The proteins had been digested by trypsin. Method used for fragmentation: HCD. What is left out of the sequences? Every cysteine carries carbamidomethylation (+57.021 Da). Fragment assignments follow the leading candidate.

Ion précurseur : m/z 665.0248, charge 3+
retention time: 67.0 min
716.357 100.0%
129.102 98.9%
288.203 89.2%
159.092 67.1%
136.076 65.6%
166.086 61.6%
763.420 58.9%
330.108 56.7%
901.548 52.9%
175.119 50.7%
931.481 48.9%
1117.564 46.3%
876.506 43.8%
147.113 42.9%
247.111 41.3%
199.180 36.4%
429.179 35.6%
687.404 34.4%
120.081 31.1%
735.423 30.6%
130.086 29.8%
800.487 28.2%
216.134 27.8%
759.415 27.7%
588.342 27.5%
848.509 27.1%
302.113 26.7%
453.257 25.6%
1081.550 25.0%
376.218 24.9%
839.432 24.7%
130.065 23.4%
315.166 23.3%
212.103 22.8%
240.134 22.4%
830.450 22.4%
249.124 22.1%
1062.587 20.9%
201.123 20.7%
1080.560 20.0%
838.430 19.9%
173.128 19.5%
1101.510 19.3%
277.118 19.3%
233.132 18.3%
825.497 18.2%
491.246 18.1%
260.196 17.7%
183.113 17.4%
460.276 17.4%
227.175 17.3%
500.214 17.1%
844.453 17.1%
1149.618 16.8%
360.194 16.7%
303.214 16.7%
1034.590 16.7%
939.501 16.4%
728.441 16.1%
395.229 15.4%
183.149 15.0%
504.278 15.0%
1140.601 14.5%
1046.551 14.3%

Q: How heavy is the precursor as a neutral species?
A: Applying (m/z − 1.00728) × 3 yields 1992.053 Da.

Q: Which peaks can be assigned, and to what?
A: 175.119 = y1 | 288.203 = y2 | 504.278 = y4 | 716.357 = y6 | 844.453 = y7 | 931.481 = y8 | 1117.564 = y9 | 453.257 = b4 | 763.420 = b7 | 876.506 = b8 | 1062.587 = b9 | 1149.618 = b10 | 735.423 = a7 | 848.509 = a8 | 1034.590 = a9 | 159.092 = imm(W)

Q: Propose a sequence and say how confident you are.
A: (carb)-GRPVPNVLWSKPDTDLR (confidence 0.99)

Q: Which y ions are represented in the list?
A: y1, y2, y4, y6, y7, y8 and y9.